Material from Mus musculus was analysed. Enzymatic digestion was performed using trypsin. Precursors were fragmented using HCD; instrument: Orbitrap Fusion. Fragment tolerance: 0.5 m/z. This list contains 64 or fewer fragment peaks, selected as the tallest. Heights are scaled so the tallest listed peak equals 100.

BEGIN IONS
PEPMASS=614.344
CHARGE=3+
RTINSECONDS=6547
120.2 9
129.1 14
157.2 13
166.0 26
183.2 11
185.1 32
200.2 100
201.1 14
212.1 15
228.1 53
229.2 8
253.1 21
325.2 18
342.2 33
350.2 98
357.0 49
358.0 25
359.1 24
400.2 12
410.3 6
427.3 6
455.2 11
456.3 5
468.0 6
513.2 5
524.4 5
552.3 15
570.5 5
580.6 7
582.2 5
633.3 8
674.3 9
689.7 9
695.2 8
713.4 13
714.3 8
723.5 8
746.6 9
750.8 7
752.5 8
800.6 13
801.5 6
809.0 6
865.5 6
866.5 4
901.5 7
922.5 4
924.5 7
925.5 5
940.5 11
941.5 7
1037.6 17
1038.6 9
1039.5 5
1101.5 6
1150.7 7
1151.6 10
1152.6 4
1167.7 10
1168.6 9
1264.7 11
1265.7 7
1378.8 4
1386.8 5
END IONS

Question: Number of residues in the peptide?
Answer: A total of 17 residues.

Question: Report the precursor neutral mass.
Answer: Subtract 1.00728 from the m/z and multiply the result by 3: 1840.010 Da.

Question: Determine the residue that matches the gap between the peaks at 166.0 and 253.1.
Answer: The difference is 87.1, which corresponds to serine (S), residue mass 87.0.

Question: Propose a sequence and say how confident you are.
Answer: NINIGDISIKVPNLPSF (confidence 0.99)

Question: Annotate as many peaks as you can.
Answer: 120.2 (immonium F) | 166.0 (y1) | 200.2 (a2) | 228.1 (b2) | 253.1 (y2) | 325.2 (b3-NH3) | 342.2 (b3) | 350.2 (y3) | 427.3 (a4) | 455.2 (b4) | 633.3 (b12^2) | 674.3 (y6) | 689.7 (b13^2) | 746.6 (b14^2) | 901.5 (y8) | 922.5 (b9-H2O) | 940.5 (b9) | 941.5 (b9+i) | 1101.5 (y10) | 1150.7 (b11-NH3) | 1167.7 (b11) | 1168.6 (b11+i) | 1264.7 (b12) | 1265.7 (b12+i) | 1378.8 (b13) | 1386.8 (y13)

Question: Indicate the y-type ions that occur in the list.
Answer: y1, y2, y3, y6, y8, y10 and y13.

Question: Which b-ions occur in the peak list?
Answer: b2, b3, b4, b9, b11, b12, b13 and b14.

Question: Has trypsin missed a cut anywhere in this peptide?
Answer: Missed sites: 1, after K10.

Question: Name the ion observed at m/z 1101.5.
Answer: m/z 1101.5 is labelled y10, which refers to the last 10 residues (SIKVPNLPSF), charge 1+.